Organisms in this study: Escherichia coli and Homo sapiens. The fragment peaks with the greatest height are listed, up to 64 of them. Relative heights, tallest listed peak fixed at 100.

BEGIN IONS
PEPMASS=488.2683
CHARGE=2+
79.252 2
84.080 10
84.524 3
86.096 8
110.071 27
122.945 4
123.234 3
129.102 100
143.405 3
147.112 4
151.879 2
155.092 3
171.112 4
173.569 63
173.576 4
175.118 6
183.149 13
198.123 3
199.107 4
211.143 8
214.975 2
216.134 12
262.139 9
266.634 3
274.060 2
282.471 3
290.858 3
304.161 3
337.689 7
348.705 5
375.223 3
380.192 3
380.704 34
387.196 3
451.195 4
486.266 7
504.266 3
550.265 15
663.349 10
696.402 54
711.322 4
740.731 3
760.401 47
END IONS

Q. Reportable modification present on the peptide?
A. Yes, list oxidation on M6.

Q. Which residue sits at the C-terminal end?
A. Arginine, symbol R.

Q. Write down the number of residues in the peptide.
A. It has 8 residues.

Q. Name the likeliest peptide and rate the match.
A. SKPIVM(ox)ER, almost certain

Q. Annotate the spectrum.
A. 84.080: imm(K-NH3) | 86.096: imm(L/I) | 175.118: y1 | 198.123: b2-H2O | 199.107: b2-NH3 | 216.134: b2 | 304.161: y2 | 348.705: y6-CH4SO++ | 380.704: y6++ | 387.196: y3-CH4SO | 451.195: y3 | 486.266: y4-CH4SO | 550.265: y4 | 663.349: y5 | 696.402: y6-CH4SO | 760.401: y6

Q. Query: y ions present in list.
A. y1, y2, y3, y4, y5 and y6.

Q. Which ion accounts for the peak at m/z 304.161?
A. The peak at m/z 304.161 belongs to y2, i.e. the last 2 residues (ER), charge 1+.

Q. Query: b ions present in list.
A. b2.

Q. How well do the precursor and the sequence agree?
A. A theoretical m/z of 488.2682 puts the error at +0.1 ppm.